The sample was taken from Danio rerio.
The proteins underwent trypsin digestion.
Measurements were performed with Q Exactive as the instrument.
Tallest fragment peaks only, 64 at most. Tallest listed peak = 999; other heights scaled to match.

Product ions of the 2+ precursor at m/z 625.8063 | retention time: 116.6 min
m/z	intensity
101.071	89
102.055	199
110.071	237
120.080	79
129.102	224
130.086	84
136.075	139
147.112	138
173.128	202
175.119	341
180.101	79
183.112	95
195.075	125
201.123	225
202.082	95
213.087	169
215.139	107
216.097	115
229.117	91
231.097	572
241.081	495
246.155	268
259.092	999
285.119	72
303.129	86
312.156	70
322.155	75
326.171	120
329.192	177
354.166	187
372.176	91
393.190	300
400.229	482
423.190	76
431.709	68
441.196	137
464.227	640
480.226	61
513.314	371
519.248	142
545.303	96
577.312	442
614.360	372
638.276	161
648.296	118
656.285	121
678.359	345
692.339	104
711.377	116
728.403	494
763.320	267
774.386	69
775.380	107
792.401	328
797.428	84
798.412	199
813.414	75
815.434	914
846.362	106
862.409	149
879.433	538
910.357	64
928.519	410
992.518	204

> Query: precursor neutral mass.
1249.598 Da; that is (m/z − 1.00728) times 2.

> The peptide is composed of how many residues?
It contains 11 residues.

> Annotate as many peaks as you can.
ion	m/z
a1	102.06
internal LS-CO	173.13
y1	175.12
internal LS-H2O	183.11
internal LS	201.12
internal SN	202.08
internal TL	215.14
internal NT	216.10
a2	231.10
b2-H2O	241.08
b2	259.09
internal SNT-H2O	285.12
internal SNT	303.13
y2	322.16
y3-CH4SO	329.19
b3-H2O	354.17
b3	372.18
y3	393.19
y4-CH4SO	400.23
y8-NH3 2+	431.71
b4-H2O	441.20
y4	464.23
y5-CH4SO	513.31
y5	577.31
y6-CH4SO	614.36
b6-H2O	656.29
y6	678.36
y7-CH4SO	728.40
y7-H2O	774.39
y7-NH3	775.38
y7	792.40
y8-CH4SO	815.43
y8-NH3	862.41
y8	879.43
y9-CH4SO	928.52
y9	992.52

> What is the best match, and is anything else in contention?
EELSNTLAAM[Oxidation]R - 0.99

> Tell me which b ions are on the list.
b2 and b3.

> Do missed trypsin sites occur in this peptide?
No site was missed.

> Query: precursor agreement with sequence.
The m/z should be 625.8059 in theory, so the error is +0.6 ppm.